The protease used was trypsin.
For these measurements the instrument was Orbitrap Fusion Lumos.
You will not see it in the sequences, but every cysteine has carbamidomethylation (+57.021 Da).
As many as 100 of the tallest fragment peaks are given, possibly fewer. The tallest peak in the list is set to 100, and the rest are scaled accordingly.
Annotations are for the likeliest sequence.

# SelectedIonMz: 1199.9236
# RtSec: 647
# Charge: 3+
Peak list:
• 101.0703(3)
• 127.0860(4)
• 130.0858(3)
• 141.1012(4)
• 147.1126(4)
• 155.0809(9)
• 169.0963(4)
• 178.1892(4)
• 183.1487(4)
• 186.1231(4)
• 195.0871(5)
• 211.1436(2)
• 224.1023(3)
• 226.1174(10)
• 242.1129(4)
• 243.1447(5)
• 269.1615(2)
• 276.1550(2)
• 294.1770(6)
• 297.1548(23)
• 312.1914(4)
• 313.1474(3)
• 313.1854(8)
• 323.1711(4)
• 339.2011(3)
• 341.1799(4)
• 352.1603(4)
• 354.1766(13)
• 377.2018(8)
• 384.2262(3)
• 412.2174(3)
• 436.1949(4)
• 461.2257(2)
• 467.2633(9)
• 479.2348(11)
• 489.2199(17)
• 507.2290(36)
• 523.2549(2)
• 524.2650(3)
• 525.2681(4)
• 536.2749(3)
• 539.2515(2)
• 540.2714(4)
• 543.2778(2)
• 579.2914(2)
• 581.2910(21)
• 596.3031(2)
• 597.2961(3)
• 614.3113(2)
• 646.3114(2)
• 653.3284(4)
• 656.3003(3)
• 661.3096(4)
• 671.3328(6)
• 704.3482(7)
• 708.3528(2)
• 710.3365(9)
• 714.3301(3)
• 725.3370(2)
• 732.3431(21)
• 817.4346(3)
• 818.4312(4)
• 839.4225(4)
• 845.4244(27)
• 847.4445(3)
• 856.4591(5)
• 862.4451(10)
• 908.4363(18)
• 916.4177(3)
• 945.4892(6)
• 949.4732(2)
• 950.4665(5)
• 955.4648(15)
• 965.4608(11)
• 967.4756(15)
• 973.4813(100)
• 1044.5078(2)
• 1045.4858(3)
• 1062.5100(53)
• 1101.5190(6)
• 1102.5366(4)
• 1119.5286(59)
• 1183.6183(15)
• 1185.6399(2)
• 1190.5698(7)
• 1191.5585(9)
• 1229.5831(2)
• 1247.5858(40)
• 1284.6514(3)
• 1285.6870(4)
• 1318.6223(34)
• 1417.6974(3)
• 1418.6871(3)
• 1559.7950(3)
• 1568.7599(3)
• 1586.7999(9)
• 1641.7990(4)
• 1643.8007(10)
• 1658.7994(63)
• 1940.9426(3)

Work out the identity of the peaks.
147.1126 is y(1)+, 276.1550 is y(2)+, 377.2018 is y(3)+, 524.2650 is y(4)+, 581.2910 is y(5)+, 710.3365 is y(6)+, 908.4363 is y(8)+, 965.4608 is y(9)+, 1062.5100 is y(10)+, 1119.5286 is y(11)+, 1190.5698 is y(12)+, 1247.5858 is y(13)+, 1318.6223 is y(14)+, 1417.6974 is y(15)+, 1658.7994 is y(18)+, 195.0871 is b(2)+, 436.1949 is b(5)+, 507.2290 is b(6)+, 661.3096 is b(8)+, 732.3431 is b(9)+, 845.4244 is b(10)+, 973.4813 is b(11)+, 1183.6183 is b(13)+, 1284.6514 is b(14)+, 1586.7999 is b(18)+, 1643.8007 is b(19)+, 130.0858 is y(1)-NH3+, 1044.5078 is y(10)-H2O+, 1045.4858 is y(10)-NH3+, 1101.5190 is y(11)-H2O+, 1229.5831 is y(13)-H2O+, 489.2199 is b(6)-H2O+, 714.3301 is b(9)-H2O+, 955.4648 is b(11)-H2O+, 1568.7599 is b(18)-H2O+, 479.2348 is a(6)+, 704.3482 is a(9)+, 817.4346 is a(10)+, 945.4892 is a(11)+, 127.0860 is internal GP-CO, 141.1012 is internal AP-CO, 155.0809 is internal GP, 169.0963 is internal AP, 183.1487 is internal PL-CO, 211.1436 is internal PL, 224.1023 is internal GPS-H2O, 226.1174 is internal QP, 242.1129 is internal GPS, 297.1548 is internal PAQ, 312.1914 is internal PLT, 313.1474 is internal GPSA, 313.1854 is internal ALQ, 339.2011 is internal LQP, 341.1799 is internal PGSV, 354.1766 is internal GPAQ, 412.2174 is internal PGSVA, 467.2633 is internal PGALQ, 543.2778 is internal PLTSGS, 101.0703 is Imm-Q

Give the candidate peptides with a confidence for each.
HGGPSAPGALQPLTSGSAGPAQPGSVAGAGPGPTEGFTEK
Confidence: very strong
Lower-ranked matches: nothing close

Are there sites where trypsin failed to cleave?
There are none.

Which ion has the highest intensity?
The ion observed at m/z 973.4813 is b(11)+. It represents the first 11 residues (HGGPSAPGALQ), charge 1+.

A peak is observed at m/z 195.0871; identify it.
The ion b(2)+ accounts for m/z 195.0871: the first 2 residues (HG), charge 1+.